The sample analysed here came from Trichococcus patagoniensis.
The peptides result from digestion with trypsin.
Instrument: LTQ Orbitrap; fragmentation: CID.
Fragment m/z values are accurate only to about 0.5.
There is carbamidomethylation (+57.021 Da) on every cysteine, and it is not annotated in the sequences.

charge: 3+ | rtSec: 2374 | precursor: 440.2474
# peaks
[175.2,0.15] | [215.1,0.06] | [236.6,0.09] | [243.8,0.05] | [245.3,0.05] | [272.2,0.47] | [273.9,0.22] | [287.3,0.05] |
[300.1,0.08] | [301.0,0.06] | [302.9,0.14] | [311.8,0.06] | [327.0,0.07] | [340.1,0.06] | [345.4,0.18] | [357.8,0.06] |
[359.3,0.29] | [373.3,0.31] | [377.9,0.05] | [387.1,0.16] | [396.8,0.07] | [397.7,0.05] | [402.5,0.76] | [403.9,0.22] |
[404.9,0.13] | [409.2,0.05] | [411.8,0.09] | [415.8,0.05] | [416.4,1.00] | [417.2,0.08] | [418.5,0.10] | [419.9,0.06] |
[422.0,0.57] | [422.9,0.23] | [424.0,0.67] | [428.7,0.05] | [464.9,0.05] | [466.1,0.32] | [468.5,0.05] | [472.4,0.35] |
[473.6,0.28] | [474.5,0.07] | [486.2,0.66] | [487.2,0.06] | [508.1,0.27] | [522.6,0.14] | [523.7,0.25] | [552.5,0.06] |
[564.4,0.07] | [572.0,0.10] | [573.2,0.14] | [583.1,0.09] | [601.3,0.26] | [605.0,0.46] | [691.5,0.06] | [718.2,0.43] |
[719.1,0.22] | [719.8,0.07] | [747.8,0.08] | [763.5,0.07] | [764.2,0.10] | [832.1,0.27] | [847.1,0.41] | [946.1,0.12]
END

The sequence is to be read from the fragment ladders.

Precursor: m/z 440.2474; charge: 3+; neutral mass: 1317.720 Da.

Here is the y series, read from the C-terminus and starting from water plus a proton (19.018):
y1 175.2: +156.2 = R
y2 273.9: +98.7 = V
y3 373.3: +99.4 = V
y4 472.4: +99.1 = V
y5 601.3: +128.9 = E
Last y ion to whole peptide (MH+): 717.4 = a gap (residues unknown)

For the b series, read from the N-terminus and start from a proton (1.007):
b? 508.1: +507.1 = a gap (residues unknown)
b? 605.0: +96.9 = P
b? 718.2: +113.2 = L/I
b? 847.1: +128.9 = E
b? 946.1: +99.0 = V
From the final b ion to the whole peptide (MH+ minus water): 354.6 = a gap (residues unknown)

That gives [gap 507.1]PLEVVVR; these steps do not settle the rest. L = Leu or Ile.

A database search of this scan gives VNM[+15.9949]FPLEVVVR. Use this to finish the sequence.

507.1 = VNM[+15.9949]F (calculated 507.215)
The peptide's calculated mass is 1317.711 Da.

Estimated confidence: 99%
Fragment assignments: 175.2 = y1; 273.9 = y2; 373.3 = y3; 472.4 = y4; 236.6 = y4(2+); 601.3 = y5; 357.8 = y6(2+); 508.1 = b4; 605.0 = b5; 302.9 = b5(2+); 718.2 = b6; 847.1 = b7; 424.0 = b7(2+); 946.1 = b8; 523.7 = b9(2+); 573.2 = b10(2+); 719.1 = b6 13C